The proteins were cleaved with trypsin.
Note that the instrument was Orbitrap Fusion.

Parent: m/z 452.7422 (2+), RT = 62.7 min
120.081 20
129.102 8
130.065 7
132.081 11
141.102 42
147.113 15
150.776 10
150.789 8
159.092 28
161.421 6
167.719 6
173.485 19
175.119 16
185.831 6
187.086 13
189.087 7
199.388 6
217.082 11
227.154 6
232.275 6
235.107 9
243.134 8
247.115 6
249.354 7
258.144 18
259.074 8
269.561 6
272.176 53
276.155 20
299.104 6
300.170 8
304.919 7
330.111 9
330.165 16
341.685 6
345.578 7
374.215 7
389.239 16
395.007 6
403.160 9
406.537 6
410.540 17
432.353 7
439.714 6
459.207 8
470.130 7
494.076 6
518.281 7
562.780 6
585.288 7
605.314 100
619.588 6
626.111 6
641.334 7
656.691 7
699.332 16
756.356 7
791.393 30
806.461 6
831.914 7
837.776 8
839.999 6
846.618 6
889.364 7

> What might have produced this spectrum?
LWSELEK - 0.99

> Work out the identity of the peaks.
129.102 (y1-H2O), 147.113 (y1), 159.092 (W immonium), 258.144 (y2-H2O), 272.176 (a2), 276.155 (y2), 300.170 (b2), 330.165 (int(SEL)), 389.239 (y3), 403.160 (int(WSE)), 459.207 (int(SELE)), 518.281 (y4), 605.314 (y5), 791.393 (y6)

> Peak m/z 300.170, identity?
Ion b2 is the peak at m/z 300.170: the first 2 residues (LW), charge 1+.

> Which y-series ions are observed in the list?
y1, y2, y3, y4, y5 and y6.